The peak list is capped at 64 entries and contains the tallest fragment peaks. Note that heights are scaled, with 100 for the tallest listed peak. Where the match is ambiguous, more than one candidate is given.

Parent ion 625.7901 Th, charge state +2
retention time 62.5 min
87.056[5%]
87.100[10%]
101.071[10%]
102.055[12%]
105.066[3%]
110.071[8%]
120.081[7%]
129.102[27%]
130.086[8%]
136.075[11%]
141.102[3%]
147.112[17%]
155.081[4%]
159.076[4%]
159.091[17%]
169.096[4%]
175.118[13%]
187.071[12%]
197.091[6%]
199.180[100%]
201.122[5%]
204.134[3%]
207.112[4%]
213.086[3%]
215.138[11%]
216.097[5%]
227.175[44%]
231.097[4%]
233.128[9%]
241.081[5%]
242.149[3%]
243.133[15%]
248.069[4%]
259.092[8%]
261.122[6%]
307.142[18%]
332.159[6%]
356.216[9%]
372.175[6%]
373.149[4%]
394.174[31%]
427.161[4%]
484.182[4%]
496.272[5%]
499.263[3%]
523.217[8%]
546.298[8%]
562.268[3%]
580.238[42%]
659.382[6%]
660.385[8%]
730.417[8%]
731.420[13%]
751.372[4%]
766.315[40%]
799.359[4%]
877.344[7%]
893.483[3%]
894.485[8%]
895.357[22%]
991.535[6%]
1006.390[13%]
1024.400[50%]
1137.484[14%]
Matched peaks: imm. E at 102.055 | y_1-18 at 129.102 | y_1-17 at 130.086 | y_1 at 147.112 | imm. W at 159.091 | a_2 at 199.180 | internal LE-28 at 215.138 | b_2 at 227.175 | internal EE-28 at 231.097 | internal EE-18 at 241.081 | internal LE at 243.133 | internal SC[Carbamidomethyl] at 248.069 | internal EE at 259.092 | y_2 at 307.142 | b_3 at 356.216 | internal LEE at 372.175 | internal EWG at 373.149 | y_3 at 394.174 | y_4 at 523.217 | y_5 at 580.238 | y_6 at 766.315 | y_7-18 at 877.344 | y_7 at 895.357 | y_8-18 at 1006.390 | y_8 at 1024.400 | y_9 at 1137.484
Ranking:
  ILEEWGESC[Carbamidomethyl]K (confident, 99%)
Theoretical neutral mass: 1249.5649 Da; Precursor mass error: +0.6 ppm; Cleavages seen: 9 of 9; Measured neutral mass: 1249.566 Da; Stretches of unproven order: none
Looks chimeric with: ADAPYALSVANR, 2+, precursor 624.32. Ions: y_1 at 175.118 | b_2 at 187.071 | y_5 at 546.298 | y_6 at 659.382 | y_7 at 730.417 | y_8 at 893.483

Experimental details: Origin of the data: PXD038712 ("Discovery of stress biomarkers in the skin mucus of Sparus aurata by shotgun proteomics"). Sample species: Sparus aurata. Sample details: material: skin mucus; treatment: hypoxia. The proteins underwent trypsin digestion. Mass spectrometer used: Q Exactive.